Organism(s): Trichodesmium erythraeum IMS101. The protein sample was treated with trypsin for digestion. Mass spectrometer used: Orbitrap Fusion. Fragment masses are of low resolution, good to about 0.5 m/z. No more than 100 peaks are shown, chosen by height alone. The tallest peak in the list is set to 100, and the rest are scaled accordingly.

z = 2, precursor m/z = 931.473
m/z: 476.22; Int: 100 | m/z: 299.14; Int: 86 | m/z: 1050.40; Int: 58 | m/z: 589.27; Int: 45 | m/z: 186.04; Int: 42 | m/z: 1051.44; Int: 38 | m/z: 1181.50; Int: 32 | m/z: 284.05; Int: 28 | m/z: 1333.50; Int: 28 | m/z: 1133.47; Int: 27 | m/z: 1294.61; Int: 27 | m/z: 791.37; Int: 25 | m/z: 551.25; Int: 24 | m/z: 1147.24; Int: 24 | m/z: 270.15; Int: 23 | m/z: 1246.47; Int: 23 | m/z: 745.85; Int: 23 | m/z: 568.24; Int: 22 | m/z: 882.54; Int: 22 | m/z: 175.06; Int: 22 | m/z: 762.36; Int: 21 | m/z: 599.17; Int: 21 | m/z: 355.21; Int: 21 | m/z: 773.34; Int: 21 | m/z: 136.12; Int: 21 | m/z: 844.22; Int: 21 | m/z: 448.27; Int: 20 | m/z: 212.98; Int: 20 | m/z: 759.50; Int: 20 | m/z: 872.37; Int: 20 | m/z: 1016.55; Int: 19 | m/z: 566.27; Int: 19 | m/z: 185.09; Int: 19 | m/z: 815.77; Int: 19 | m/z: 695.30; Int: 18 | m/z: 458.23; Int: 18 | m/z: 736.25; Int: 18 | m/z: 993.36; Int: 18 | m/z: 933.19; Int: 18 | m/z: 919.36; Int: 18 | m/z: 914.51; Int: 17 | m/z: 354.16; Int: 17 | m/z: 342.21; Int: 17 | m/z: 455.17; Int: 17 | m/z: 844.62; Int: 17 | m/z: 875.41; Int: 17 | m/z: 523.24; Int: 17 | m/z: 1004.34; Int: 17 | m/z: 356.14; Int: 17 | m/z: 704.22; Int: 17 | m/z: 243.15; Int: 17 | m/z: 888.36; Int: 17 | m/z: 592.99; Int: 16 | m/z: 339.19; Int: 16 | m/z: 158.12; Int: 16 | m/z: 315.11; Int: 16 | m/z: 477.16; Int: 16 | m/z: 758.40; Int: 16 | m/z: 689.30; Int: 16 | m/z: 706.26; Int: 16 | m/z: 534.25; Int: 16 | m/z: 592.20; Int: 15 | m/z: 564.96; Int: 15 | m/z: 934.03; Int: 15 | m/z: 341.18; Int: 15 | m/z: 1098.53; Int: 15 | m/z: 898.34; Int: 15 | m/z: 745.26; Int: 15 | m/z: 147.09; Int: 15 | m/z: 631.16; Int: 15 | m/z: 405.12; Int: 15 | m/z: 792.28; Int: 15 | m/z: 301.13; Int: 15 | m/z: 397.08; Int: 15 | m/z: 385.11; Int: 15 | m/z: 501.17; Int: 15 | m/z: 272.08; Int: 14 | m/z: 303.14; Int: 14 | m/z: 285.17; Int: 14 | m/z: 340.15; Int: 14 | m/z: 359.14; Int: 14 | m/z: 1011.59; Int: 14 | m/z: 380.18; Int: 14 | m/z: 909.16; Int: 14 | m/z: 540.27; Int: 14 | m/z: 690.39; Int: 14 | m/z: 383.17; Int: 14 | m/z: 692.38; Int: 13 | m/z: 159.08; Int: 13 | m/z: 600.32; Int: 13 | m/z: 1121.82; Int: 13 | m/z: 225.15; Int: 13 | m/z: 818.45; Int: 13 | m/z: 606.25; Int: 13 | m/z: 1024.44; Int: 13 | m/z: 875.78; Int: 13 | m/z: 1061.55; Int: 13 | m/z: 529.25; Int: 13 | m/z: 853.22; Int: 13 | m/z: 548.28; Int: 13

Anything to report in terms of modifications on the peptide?
No reportable modification.

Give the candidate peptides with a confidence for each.
NAIVGIIMGSDSDLPTMK
Confidence: secure
Other contenders: none

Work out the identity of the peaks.
476.22 (y4) | 299.14 (b3) | 1050.40 (y10) | 589.27 (y5) | 186.04 (b2) | 1051.44 (y10 M+1) | 1181.50 (y11) | 1294.61 (y12) | 791.37 (y7) | 551.25 (b6-17) | 568.24 (b6) | 773.34 (y7-18 or y15-18^2) | 458.23 (y4-18) | 993.36 (y9) | 455.17 (b5) | 704.22 (y6 or y13^2) | 888.36 (y8-18) | 158.12 (a2) | 477.16 (y4 M+1) | 147.09 (y1) | 792.28 (y7 M+1) | 380.18 (b4-18) | 540.27 (a6)

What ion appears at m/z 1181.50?
For m/z 1181.50, the assignment is y11: the last 11 residues (MGSDSDLPTMK), charge 1+.

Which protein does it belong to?
N5-carboxyaminoimidazole ribonucleotide mutase (purE, Q10WB1), residues 2 to 19.

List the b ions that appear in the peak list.
b2, b3, b5 and b6.

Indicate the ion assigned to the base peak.
The ion y4 gives the peak at m/z 476.22; it corresponds to the last 4 residues (PTMK), charge 1+.